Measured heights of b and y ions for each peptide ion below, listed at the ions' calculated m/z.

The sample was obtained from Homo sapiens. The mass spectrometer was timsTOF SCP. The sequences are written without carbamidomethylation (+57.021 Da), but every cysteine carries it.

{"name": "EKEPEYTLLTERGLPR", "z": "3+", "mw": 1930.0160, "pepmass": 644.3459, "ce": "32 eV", "ions": {"387.187": [538, "b3"], "527.822": [717, "y9^2"], "598.378": [289, "y5"], "724.399": [723, "y12^2"], "772.925": [1000, "y13^2"], "776.346": [474, "b6"], "837.446": [566, "y14^2"], "878.959": [52, "b15^2"]}}

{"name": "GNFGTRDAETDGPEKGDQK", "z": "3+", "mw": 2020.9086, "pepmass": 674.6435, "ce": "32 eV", "ions": {"275.171": [296, "y2"], "319.140": [143, "b3"], "390.198": [229, "y3"], "401.209": [424, "y7^2"], "429.719": [384, "y8^2"], "447.220": [244, "y4"], "474.712": [165, "b9^2"], "537.757": [311, "y10^2"], "575.315": [216, "y5"], "637.797": [253, "y12^2"], "659.787": [210, "b13^2"], "748.337": [192, "b7"], "801.410": [1000, "y7"], "816.866": [308, "b16^2"], "819.374": [265, "b8"], "852.395": [357, "y16^2"], "858.432": [351, "y8"], "874.380": [384, "b17^2"], "925.929": [500, "y17^2"], "938.409": [448, "b18^2"], "948.417": [241, "b9"], "973.458": [140, "y9"], "1049.465": [107, "b10"], "1074.506": [70, "y10"], "1164.492": [250, "b11"], "1221.513": [37, "b12"], "1447.608": [27, "b14"]}}

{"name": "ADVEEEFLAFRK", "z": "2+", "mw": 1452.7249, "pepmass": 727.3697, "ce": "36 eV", "ions": {"286.140": [878, "b3"], "303.214": [794, "y2"], "415.182": [729, "b4"], "521.319": [1000, "y4"], "634.404": [140, "y5"], "673.268": [626, "b6"], "781.472": [411, "y6"], "820.336": [981, "b7"], "910.515": [374, "y7"], "933.420": [355, "b8"], "1039.557": [664, "y8"], "1168.600": [280, "y9"], "1307.627": [393, "b11"]}}

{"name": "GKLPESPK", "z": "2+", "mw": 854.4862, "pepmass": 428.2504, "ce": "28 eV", "ions": {"244.166": [548, "y2"], "299.208": [693, "b3"], "331.198": [1000, "y3"], "460.240": [89, "y4"], "557.293": [782, "y5"], "612.335": [645, "b6"], "670.377": [508, "y6"]}}

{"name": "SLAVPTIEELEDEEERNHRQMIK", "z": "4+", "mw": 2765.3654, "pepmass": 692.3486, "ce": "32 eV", "ions": {"260.197": [410, "y2"], "272.160": [882, "b3"], "371.229": [625, "b4"], "670.846": [750, "y10^2"], "675.397": [424, "y5"], "682.413": [278, "b7"], "735.368": [97, "y11^2"], "792.881": [611, "y12^2"], "857.402": [562, "y13^2"], "913.944": [340, "y14^2"], "977.966": [681, "b17^2"], "978.466": [590, "y15^2"], "1042.987": [424, "y16^2"], "1099.529": [1000, "y17^2"], "1198.579": [604, "y19^2"]}}

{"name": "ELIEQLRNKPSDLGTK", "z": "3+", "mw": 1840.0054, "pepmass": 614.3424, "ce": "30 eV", "ions": {"243.134": [359, "b2"], "305.182": [277, "y3"], "356.218": [402, "b3"], "418.266": [434, "y4"], "441.756": [555, "b7^2"], "485.261": [391, "b4"], "533.293": [328, "y5"], "558.312": [422, "y10^2"], "614.854": [285, "y11^2"], "620.325": [277, "y6"], "678.883": [766, "y12^2"], "712.381": [211, "b12^2"], "717.378": [410, "y7"], "726.403": [402, "b6"], "743.405": [1000, "y13^2"], "768.923": [469, "b13^2"], "799.947": [352, "y14^2"], "856.489": [285, "y15^2"], "882.504": [86, "b7"], "959.516": [152, "y9"], "996.547": [82, "b8"]}}

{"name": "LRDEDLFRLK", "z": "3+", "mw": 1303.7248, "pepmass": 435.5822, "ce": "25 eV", "ions": {"338.729": [635, "y5^2"], "416.298": [465, "y3"], "523.275": [862, "b8^2"], "563.366": [604, "y4"], "579.817": [742, "b9^2"], "596.328": [1000, "y9^2"], "629.289": [541, "b5"], "676.450": [598, "y5"], "742.373": [409, "b6"], "791.477": [283, "y6"], "889.441": [434, "b7"]}}

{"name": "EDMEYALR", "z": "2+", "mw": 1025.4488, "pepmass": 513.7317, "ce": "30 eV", "ions": {"245.077": [641, "b2"], "288.203": [739, "y2"], "359.240": [542, "y3"], "376.117": [768, "b3"], "522.303": [1000, "y4"], "651.346": [901, "y5"], "782.387": [500, "y6"], "897.413": [570, "y7"]}}

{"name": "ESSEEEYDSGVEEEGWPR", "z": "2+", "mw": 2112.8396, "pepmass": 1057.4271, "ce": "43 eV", "ions": {"272.172": [1000, "y2"], "433.157": [190, "b4"], "458.251": [884, "y3"], "515.273": [708, "y4"], "562.199": [564, "b5"], "644.315": [354, "y5"], "691.242": [408, "b6"], "773.358": [347, "y6"], "854.305": [578, "b7"], "902.400": [428, "y7"], "969.332": [361, "b8"], "1001.469": [197, "y8"], "1056.364": [381, "b9"], "1058.490": [673, "y9"], "1113.385": [463, "b10"], "1145.522": [578, "y10"], "1212.454": [252, "b11"], "1260.549": [490, "y11"]}}

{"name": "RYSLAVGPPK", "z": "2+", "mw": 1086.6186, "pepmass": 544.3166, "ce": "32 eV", "ions": {"244.166": [386, "y2"], "341.218": [619, "y3"], "398.240": [460, "y4"], "407.204": [302, "b3"], "497.308": [322, "y5"], "520.288": [287, "b4"], "568.345": [277, "y6"], "591.325": [797, "b5"], "690.393": [648, "b6"], "747.415": [1000, "b7"], "768.461": [178, "y8"], "844.468": [644, "b8"], "931.525": [317, "y9"]}}

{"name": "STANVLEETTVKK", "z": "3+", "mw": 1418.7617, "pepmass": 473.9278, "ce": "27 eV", "ions": {"275.208": [583, "y2"], "374.276": [1000, "y3"], "475.324": [833, "y4"], "523.808": [513, "y9^2"], "576.372": [711, "y5"], "580.830": [577, "y10^2"], "616.348": [58, "y11^2"], "705.414": [391, "y6"], "834.457": [506, "y7"], "947.541": [385, "y8"], "1160.652": [64, "y10"]}}

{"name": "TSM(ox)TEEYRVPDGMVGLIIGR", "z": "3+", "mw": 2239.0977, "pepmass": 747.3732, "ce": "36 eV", "ions": {"336.122": [858, "b3"], "345.224": [792, "y3"], "437.170": [633, "b4"], "458.309": [825, "y4"], "564.316": [1000, "y11^2"], "571.393": [742, "y5"], "628.414": [408, "y6"], "695.255": [342, "b6"], "727.482": [83, "y7"], "915.544": [550, "y9"], "952.999": [475, "y17^2"], "1026.516": [642, "y18^2"], "1113.488": [367, "b9"]}}

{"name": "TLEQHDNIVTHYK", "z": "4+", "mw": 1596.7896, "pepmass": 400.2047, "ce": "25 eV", "ions": {"310.176": [731, "y2"], "447.235": [586, "y3"], "476.230": [786, "b8^2"], "548.283": [593, "y4"], "563.786": [600, "y9^2"], "647.351": [1000, "y5"], "692.336": [642, "y11^2"], "726.349": [572, "b12^2"], "760.435": [565, "y6"]}}

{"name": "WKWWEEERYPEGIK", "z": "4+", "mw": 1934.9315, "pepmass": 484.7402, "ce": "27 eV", "ions": {"315.182": [693, "b2"], "317.218": [559, "y3"], "496.264": [914, "y8^2"], "501.261": [905, "b3"], "543.314": [567, "y5"], "560.785": [1000, "y9^2"], "615.788": [756, "b8^2"], "625.307": [465, "y10^2"], "706.377": [559, "y6"], "718.346": [905, "y11^2"], "745.846": [811, "b10^2"], "811.386": [205, "y12^2"], "862.478": [701, "y7"]}}